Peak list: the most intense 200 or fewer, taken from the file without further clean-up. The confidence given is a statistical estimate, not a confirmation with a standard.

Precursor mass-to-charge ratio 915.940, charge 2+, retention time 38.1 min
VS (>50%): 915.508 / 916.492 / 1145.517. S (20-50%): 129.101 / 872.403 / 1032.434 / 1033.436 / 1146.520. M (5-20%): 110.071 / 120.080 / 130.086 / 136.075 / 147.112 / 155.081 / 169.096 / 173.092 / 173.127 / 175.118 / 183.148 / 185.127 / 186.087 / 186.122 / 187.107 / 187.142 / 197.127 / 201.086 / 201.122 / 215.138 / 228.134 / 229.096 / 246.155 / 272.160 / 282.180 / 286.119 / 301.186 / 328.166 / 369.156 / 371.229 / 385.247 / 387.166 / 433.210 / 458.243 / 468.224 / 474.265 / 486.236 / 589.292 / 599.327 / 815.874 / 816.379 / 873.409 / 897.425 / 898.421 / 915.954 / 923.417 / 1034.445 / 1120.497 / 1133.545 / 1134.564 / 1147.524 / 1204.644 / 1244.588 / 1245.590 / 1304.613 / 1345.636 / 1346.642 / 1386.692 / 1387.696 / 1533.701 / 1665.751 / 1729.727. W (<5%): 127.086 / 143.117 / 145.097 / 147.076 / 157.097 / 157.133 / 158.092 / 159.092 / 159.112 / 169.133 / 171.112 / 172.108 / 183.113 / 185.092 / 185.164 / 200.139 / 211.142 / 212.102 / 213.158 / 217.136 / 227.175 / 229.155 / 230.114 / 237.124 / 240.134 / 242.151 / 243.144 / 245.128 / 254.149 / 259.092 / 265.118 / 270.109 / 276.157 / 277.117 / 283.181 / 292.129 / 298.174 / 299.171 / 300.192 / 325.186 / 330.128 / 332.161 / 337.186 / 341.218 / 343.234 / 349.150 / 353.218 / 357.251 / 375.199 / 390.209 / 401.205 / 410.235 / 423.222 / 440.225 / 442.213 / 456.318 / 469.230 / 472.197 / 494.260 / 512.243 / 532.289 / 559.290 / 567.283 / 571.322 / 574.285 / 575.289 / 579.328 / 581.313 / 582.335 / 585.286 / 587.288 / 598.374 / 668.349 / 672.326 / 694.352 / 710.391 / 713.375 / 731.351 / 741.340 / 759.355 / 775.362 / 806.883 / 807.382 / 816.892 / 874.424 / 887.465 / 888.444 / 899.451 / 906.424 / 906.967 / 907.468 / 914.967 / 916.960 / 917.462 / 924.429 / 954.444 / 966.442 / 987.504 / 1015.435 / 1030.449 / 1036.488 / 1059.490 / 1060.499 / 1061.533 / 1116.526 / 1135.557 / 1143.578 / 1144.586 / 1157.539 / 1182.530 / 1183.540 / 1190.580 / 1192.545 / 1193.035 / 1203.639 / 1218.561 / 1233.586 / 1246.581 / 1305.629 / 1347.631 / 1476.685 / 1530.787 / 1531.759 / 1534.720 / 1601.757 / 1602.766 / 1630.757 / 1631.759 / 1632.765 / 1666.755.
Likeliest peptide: SIPGMTVIC(+57.02)PADDVEAR, tentative or SLPGMTVIC(+57.02)PADDVEAR, tentative
I/L variants: identical fragment masses.
Ion assignments (best match):
m/z 1145.517: y10
m/z 1032.434: y9
m/z 872.403: y8
m/z 1146.520: y10 13C
m/z 1033.436: y9 13C
m/z 1244.588: y11
m/z 173.127: a2
m/z 468.224: b5-H2O
m/z 1345.636: y12
m/z 873.409: y8 13C
m/z 286.119: internal PGM
m/z 486.236: b5
m/z 175.118: y1
m/z 387.166: internal PGMT
m/z 816.379: y15 2+ 13C
m/z 201.122: b2
m/z 1346.642: y12 13C
m/z 815.874: y15 2+
m/z 1245.590: y11 13C
m/z 589.292: y5
m/z 474.265: y4
m/z 246.155: y2
m/z 458.243: a5
m/z 1147.524: y10 13C2
m/z 1034.445: y9 13C2
m/z 1533.701: y14
m/z 330.128: internal DDV
m/z 1630.757: y15
m/z 1631.759: y15 13C
m/z 337.186: b4-H2O
m/z 332.161: internal MTV
m/z 587.288: b6
m/z 469.230: b5-H2O 13C
m/z 298.174: b3
m/z 442.213: internal IC(+57.02)PA
m/z 1476.685: y13
m/z 1632.765: y15 13C2
m/z 559.290: a6
m/z 183.113: b2-H2O
m/z 158.092: y1-NH3
m/z 375.199: y3

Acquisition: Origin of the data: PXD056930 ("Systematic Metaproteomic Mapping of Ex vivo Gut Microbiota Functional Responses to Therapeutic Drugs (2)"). Sample details: organism: human gut metagenome; material: feces (ex vivo cultured gut microbiota). Proteolysis was carried out with trypsin. MS2 spectra: HCD, acquired on Orbitrap Exploris 480.